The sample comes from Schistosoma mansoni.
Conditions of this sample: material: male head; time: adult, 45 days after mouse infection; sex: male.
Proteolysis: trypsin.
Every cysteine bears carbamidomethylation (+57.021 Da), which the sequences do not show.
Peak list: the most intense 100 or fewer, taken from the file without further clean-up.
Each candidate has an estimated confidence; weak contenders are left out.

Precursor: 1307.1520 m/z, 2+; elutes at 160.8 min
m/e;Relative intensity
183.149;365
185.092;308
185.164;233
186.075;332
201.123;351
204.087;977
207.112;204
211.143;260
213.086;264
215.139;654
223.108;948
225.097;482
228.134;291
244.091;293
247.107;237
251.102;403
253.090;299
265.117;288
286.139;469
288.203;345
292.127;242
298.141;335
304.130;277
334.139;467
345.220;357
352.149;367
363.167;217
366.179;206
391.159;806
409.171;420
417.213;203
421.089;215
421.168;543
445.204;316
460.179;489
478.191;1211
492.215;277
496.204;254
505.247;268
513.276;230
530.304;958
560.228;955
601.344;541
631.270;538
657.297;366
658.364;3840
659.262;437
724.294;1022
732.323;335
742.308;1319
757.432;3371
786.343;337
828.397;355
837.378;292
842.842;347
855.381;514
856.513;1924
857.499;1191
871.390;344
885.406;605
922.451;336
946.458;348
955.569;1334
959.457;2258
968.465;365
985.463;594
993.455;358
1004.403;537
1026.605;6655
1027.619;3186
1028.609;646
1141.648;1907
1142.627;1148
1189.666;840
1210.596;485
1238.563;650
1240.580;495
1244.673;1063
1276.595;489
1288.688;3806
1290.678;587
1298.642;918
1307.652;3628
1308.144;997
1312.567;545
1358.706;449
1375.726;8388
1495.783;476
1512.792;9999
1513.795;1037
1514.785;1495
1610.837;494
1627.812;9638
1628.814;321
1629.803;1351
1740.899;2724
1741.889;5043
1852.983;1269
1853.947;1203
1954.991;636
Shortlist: {"SYTSGYTIIDHSFDAVVVGAGGAGLR": "secure"}
Chemical formula: C116H177N31O38 | Monoisotopic mass: 2612.2871 Da | Precursor error: +0.9 ppm | Protein match: Succinate dehydrogenase [ubiquinone] flavoprotein subunit, mitochondrial (G4LY63) | Protein positions: 33-58 | Species: Schistosoma mansoni | Measured neutral mass: 2612.289 Da
What each peak is: TI internal 215.139 | a2 223.108 | HS internal 225.097 | VGA internal 228.134 | YT-H2O internal 247.107 | b2 251.102 | YT internal 265.117 | DAV internal 286.139 | y2 288.203 | b3-H2O 334.139 | y3 345.220 | b3 352.149 | IDH internal 366.179 | YTSG internal 409.171 | b4-H2O 421.168 | b5-H2O 478.191 | b5 496.204 | y6-NH3 513.276 | y6 530.304 | y7 601.344 | a6 631.270 | y8 658.364 | b6 659.262 | b7-H2O 742.308 | y9 757.432 | b8-H2O 855.381 | y11 955.569 | b9-H2O 968.465 | y12 1026.605 | y13 1141.648 | b11 1238.563 | y14 1288.688 | p-NH3 2+ 1298.642 | y15-NH3 1358.706 | y15 1375.726 | y16-NH3 1495.783 | y16 1512.792 | y16 isotope 1513.795 | y17 1627.812 | y17 isotope 1628.814 | y18 1740.899 | y18 isotope 1741.889